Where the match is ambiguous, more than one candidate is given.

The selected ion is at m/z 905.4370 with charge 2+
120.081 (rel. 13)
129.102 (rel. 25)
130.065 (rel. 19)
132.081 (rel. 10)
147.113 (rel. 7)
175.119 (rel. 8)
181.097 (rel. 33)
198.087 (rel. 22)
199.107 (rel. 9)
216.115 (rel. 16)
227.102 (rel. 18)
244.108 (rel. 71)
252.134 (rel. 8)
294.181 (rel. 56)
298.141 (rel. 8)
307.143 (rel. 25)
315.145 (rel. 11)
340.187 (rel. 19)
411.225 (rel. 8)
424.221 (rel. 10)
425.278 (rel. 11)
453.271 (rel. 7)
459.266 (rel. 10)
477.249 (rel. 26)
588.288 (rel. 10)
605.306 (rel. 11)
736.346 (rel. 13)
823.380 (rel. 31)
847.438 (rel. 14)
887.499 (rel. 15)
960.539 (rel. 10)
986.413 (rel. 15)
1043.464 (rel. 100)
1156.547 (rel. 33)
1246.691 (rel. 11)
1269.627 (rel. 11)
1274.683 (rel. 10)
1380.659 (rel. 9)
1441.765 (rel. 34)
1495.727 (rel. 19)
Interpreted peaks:
mz,ion
129.102,y1-H2O
147.113,y1
199.107,int. PT[+27.9949]-CO
216.115,a2
227.102,int. PT[+27.9949]
244.108,b2
298.141,int. APT[+27.9949]
307.143,y2
315.145,b3
340.187,int. PT[+27.9949]L
411.225,int. APT[+27.9949]L
453.271,int. PT[+27.9949]LI
477.249,y4
605.306,y5
736.346,y6
823.380,y7
1043.464,y9
1156.547,y10
1269.627,y11
1380.659,y12-H2O
1495.727,y13
Plausible peptides:
- GWAPT[+27.9949]LIGYSMQGLC[+57.0215]K (highly likely, 90%)
Modifications: formylation on T5 and carbamidomethylation on C15 | Molecular formula: C81H124N20O23S2 | Calculated mass: 1808.8590 Da | Source protein: Solute carrier family 25 member 3 (Slc25a3, Q8VEM8) | Observed mass: 1808.859 Da | Order not fixed by the main ion series: G1-W2, P4-T5, G8-Y9, G13-L14

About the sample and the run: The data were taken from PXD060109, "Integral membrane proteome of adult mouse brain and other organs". Material from Mus musculus was analysed. Peptides were produced with trypsin as the protease.